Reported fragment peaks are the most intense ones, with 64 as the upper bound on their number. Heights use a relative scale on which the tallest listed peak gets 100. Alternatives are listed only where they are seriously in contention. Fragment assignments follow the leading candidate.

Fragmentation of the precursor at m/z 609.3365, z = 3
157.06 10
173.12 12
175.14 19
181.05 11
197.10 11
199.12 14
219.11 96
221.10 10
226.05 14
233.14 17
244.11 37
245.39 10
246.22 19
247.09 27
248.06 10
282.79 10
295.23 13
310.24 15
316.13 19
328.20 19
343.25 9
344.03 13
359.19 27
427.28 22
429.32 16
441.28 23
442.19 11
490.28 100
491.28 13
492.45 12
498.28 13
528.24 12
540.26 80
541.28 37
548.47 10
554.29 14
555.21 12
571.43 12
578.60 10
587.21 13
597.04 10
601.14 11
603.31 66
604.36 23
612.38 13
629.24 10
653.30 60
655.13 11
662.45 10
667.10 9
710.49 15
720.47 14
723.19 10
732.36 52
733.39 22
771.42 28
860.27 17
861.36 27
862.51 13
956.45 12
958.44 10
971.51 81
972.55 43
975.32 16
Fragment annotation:
mz,ion
175.14,y1 +R
359.19,y3 +IA
490.28,y4 +M
603.31,y5 +L
732.36,y6 +E
861.36,y7 +E
587.21,y10^2+ +PTN
310.24,b3 +IPV
441.28,b4 +M
540.26,b5 +V
653.30,b6 +I
612.38,b11^2+
157.06,y1-18
958.44,y8-17
491.28,y4 isotope
541.28,b5 isotope
604.36,y5 isotope
733.39,y6 isotope
862.51,y7 isotope
Possible identities: {"IPVMVIPTNEELMIAR": "99%"}
Error: +1.9 ppm | Backbone bonds with an ion: 10 of 15 | Protein match: Acetate kinase (ackA, D6GU68) | Protein positions: 375-390

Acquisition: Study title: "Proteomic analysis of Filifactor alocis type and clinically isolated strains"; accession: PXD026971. Organism: Filifactor alocis. Recorded for this sample: material: cells; medium: fastidious anaerobe agar; time: 3 days; extract: tryptic digest (PreOmics iST). Proteolysis: trypsin. The measurements used Orbitrap Fusion as the mass spectrometer and HCD for fragmentation. Fragments were measured at unit resolution, so match them within 0.5 m/z.